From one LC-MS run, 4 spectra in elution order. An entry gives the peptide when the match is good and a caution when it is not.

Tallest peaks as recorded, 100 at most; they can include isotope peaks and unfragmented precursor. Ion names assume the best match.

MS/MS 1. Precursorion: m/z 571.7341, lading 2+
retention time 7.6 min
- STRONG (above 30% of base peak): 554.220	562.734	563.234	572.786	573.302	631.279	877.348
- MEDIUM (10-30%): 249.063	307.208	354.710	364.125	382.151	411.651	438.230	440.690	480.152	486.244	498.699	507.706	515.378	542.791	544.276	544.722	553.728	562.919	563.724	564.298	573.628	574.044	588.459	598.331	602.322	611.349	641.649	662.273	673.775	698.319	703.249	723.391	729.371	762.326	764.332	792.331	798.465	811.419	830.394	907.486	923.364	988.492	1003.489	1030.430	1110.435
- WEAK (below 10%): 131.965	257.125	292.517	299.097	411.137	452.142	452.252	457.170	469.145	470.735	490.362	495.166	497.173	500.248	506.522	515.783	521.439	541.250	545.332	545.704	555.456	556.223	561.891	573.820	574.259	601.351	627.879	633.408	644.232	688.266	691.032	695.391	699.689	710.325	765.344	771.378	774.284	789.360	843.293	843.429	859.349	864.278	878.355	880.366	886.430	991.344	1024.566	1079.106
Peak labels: 364.13 b3-17, 457.17 internal MGHM, 495.17 b4-17, 498.70 y8-18(2+), 507.71 y8(2+), 562.73 precursor-18(2+), 574.26 y4, 631.28 y5, 688.27 b6-18, 762.33 y6, 859.35 y7-18, 877.35 y7, 878.36 y7 M+1
Possible sequences:
* QHDMGHMMR	99%

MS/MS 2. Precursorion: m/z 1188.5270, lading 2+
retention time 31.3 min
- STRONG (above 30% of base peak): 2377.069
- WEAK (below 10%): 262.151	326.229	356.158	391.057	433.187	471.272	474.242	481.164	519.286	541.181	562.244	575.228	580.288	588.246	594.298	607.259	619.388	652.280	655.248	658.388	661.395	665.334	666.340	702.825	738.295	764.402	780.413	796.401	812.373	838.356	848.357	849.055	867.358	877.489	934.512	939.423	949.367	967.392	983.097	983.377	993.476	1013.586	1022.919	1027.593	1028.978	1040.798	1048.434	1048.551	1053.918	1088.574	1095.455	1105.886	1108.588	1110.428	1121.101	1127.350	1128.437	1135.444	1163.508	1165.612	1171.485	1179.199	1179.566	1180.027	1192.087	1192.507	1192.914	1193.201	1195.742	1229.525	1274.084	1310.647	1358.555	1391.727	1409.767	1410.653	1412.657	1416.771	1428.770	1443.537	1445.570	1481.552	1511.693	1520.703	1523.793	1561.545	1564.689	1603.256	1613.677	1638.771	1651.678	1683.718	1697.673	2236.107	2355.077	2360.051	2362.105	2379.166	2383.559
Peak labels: 262.15 y2, 575.23 b5, 594.30 y5, 665.33 y6, 666.34 y6 M+1, 738.30 b6, 764.40 y7, 877.49 y8, 934.51 y9, 967.39 b8, 1048.55 y10, 1481.55 b13-18, 1638.77 y15
Possible sequences:
* AGMEWYQTC[Carbamidomethyl]SNNGLVAGFQSR	90%

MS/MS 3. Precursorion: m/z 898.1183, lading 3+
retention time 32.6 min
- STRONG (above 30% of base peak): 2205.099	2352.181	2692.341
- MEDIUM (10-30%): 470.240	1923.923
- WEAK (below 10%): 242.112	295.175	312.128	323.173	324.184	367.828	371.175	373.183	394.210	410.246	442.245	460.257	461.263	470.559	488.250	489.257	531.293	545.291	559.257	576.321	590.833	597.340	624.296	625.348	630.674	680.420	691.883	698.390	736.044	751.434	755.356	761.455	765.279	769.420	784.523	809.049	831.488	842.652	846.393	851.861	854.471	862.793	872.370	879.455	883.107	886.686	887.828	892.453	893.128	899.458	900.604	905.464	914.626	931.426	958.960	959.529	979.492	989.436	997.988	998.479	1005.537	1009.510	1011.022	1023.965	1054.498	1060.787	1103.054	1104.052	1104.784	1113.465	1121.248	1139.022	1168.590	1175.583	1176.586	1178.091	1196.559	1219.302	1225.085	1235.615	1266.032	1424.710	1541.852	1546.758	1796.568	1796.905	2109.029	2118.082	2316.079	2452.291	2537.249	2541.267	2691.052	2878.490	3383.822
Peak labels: 242.11 b3, 323.17 b4-18, 460.26 a5, 461.26 a5 M+1, 470.24 b5-18, 488.25 b5, 489.26 b5 M+1, 576.32 y5, 698.39 b7, 769.42 b8, 831.49 y8, 892.45 precursor-17(3+), 931.43 b18(2+), 997.99 y19(2+), 1103.05 y21(2+), 1235.62 y12, 1923.92 y18, 2205.10 y21, 2316.08 b23-18, 2352.18 y22, 2692.34 precursor
Possible sequences:
* GPSVFPLAPC[Carbamidomethyl]SRSTSESTAALGC[Carbamidomethyl]LVK	60%
* other	40%

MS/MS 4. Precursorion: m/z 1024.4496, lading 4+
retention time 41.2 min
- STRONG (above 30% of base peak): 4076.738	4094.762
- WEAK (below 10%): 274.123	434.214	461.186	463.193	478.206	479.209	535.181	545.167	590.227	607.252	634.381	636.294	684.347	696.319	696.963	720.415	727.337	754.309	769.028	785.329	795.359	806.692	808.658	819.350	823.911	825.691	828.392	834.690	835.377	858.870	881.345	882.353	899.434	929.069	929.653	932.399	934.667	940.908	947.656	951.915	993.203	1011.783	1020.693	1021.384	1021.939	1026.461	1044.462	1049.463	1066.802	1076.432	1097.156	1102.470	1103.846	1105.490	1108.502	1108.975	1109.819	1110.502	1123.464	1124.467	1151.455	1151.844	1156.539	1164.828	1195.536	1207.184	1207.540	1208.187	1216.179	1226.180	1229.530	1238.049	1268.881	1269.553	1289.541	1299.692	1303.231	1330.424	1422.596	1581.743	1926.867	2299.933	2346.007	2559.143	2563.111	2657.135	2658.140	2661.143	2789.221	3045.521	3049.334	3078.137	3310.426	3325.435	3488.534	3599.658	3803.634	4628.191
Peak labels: 274.12 b2-18, 434.21 y3, 461.19 b3-17, 478.21 b3, 479.21 b3 M+1, 590.23 b4-17, 607.25 b4, 636.29 y5, 696.32 y18(3+), 727.34 y12(2+), 881.35 b6-17, 899.43 y16(2+), 929.07 y24(3+), 1049.46 y8, 1076.43 b16-17(2+), 1926.87 y17, 2657.14 y23, 2658.14 y23 M+1, 3325.44 y28, 3488.53 y29, 3803.63 y31, 4094.76 precursor
Possible sequences:
* QYWEYQFQHQPSQEEC[Carbamidomethyl]EGSSLSAVFEHFAMMQR	60%
* other	40%

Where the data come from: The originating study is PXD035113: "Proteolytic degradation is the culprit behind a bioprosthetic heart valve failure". Derived from Homo sapiens. Enzyme: trypsin. The peptides were measured on maXis.